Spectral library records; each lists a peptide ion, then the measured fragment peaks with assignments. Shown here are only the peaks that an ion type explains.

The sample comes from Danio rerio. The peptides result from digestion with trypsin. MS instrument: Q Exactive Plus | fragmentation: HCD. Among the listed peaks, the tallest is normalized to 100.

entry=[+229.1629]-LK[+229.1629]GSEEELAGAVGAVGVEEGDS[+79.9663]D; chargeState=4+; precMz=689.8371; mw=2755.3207
m/z (Th) & relative abundance & ion \\
102.055 & 5 & imm. E \\
157.097 & 11 & VG internal \\
203.066 & 21 & y2-H3PO4 \\
228.134 & 8 & GAV internal \\
230.170 & 10 & tag ion \\
285.155 & 6 & GAVG internal \\
318.093 & 13 & y3-H3PO4 \\
375.114 & 13 & y4-H3PO4 \\
487.308 & 6 & b5++ \\
504.156 & 8 & y5-H3PO4 \\
551.828 & 9 & b6++ \\
616.349 & 59 & b7++ \\
633.199 & 6 & y6-H3PO4 \\
663.885 & 8 & b8-H2O++ \\
672.891 & 46 & b8++ \\
708.409 & 32 & b9++ \\
736.920 & 100 & b10++ \\
772.438 & 93 & b11++ \\
789.288 & 11 & y8-H3PO4 \\
821.972 & 13 & b12++ \\
850.483 & 23 & b13++ \\
886.001 & 9 & b14++ \\
Confidence: 99%